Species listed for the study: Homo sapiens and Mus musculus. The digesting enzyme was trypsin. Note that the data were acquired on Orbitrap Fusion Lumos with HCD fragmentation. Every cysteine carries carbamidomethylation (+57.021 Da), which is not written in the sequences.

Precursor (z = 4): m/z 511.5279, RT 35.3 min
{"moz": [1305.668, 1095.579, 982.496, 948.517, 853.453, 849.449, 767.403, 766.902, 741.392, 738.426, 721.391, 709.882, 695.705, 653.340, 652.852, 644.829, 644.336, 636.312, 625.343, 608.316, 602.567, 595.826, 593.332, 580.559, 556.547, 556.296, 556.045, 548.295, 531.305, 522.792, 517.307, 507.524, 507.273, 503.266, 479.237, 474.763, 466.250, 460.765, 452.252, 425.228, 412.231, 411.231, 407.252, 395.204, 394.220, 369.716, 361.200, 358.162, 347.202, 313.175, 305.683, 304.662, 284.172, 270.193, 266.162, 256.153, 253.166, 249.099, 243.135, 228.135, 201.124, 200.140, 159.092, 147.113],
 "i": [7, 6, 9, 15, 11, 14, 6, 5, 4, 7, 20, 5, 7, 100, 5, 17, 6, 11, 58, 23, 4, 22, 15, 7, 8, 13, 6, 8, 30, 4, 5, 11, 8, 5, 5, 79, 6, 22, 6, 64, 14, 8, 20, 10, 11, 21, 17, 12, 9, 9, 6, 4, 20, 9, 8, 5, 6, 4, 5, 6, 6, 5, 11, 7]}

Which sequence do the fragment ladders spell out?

In neutral form, the 4+ precursor at m/z 511.5279 has a mass of 2042.082 Da.

y ions: C-terminus first, starting mass water plus a proton (19.018):
y1 147.113: +128.095 = K
y2 284.172: +137.059 = H
y3 412.231: +128.059 = Q
y5 625.343: +213.112 = a gap, perhaps G + R, or N + V
y6 738.426: +113.083 = L/I
y7 853.453: +115.027 = D
y8 982.496: +129.043 = E
y9 1095.579: +113.083 = L/I
From the final y ion to the full peptide (MH+): 947.51 = an unresolved gap

Beginning at a proton (1.007), read the b ions from the N-terminus:
b2 270.193: +269.186 = a gap, perhaps L/I + R
b3 407.252: +137.059 = H
b4 593.332: +186.080 = W
b5 721.391: +128.059 = Q
b6 849.449: +128.058 = Q
b7 948.517: +99.068 = V
b(n) 1305.668: +357.151 = an unresolved gap

Reading, N- to C-terminus: <269.186>HWQQVLEDL<213.112>QHK (unresolved stretches are given as masses). L stands for leucine or isoleucine, which have the same mass.

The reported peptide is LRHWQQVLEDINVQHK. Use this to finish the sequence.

LR weighs 269.185, for the gap of 269.186.
NV weighs 213.111, for the gap of 213.112.
The peptide's calculated mass is 2042.081 Da.

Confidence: confident
Peaks accounted for: y1 +K = 147.113 | y2 +H = 284.172 | y3 +Q = 412.231 | y4^2 +V = 256.153 | y5 +N = 625.343 | y5^2 = 313.175 | y6 +I = 738.426 | y6^2 = 369.716 | y7 +D = 853.453 | y8 +E = 982.496 | y9 +L = 1095.579 | y9^2 = 548.295 | b2 +LR = 270.193 | b3 +H = 407.252 | b4 +W = 593.332 | b5 +Q = 721.391 | b5^2 = 361.200 | b6 +Q = 849.449 | b6^2 = 425.228 | b7 +V = 948.517 | b7^2 = 474.763 | b8^2 +L = 531.305 | b9^2 +E = 595.826 | b10 +D = 1305.668 | b10^2 = 653.340 | b11^2 +I = 709.882 | b12^2 +N = 766.902 | y2-H2O = 266.162 | y3-H2O = 394.220 | y3-NH3 = 395.204 | y5-NH3 = 608.316 | y5-NH3^2 = 304.662 | y11-H2O^2 = 652.852 | b2-NH3 = 253.166 | b7-NH3^2 = 466.250 | b8-NH3^2 = 522.792 | b10-H2O^2 = 644.336 | b10-NH3^2 = 644.829 | p-NH3^4 = 507.273 | int QV-CO = 200.140 | int QV = 228.135 | int LE = 243.135 | int LED = 358.162 | int NVQH = 479.237 | immonium W = 159.092 | p-NH3^4 isotope = 507.524 | b12^2 isotope = 767.403